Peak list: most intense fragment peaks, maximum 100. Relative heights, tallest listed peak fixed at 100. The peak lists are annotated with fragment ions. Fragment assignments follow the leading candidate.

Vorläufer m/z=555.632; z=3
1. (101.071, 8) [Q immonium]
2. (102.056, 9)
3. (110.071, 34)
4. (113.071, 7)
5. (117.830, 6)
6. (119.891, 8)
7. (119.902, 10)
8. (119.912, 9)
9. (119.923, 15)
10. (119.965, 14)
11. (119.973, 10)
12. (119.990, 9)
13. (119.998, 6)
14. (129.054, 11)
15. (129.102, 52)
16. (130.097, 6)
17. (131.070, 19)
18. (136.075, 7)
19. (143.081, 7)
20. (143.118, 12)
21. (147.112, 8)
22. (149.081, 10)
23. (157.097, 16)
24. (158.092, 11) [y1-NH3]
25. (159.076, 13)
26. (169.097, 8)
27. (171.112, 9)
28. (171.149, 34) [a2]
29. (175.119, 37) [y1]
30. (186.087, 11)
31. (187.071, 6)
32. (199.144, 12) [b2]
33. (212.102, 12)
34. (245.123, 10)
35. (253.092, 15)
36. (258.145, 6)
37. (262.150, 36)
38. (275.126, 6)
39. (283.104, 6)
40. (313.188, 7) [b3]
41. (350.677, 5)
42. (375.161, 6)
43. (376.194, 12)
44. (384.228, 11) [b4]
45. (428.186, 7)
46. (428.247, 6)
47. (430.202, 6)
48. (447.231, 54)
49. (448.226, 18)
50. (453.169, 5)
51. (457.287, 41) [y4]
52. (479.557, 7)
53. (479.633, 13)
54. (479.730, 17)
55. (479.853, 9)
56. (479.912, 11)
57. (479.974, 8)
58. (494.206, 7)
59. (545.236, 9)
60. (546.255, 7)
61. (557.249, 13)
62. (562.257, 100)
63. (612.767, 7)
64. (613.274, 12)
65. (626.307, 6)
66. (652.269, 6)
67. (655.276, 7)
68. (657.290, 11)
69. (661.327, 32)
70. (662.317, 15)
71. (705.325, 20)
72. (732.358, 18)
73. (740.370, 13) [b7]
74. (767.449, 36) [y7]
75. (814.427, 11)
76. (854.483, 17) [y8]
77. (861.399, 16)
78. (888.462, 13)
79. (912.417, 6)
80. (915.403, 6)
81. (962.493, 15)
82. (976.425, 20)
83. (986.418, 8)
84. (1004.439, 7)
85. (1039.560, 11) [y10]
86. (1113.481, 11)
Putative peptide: VVNANQNASPNVPGKR, 0.99
Modified residues: none | Elemental formula: C69H117N25O23 | Bonds covered: 9 of 15 | From protein: MAX gene-associated protein (MGA, Q8IWI9) | Residues: 599-614 | Protein's organism: Homo sapiens | Observed mass: 1663.874 Da | Order taken from the database: N5-Q6, P10-V12, P13-K15

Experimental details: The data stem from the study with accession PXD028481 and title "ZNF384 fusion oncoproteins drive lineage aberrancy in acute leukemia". Origin (species): Homo sapiens. Experimental condition: extract: RIME chromatin immunoprecipitation. enzyme=trypsin. The spectra come from Q Exactive, and fragmentation was by HCD.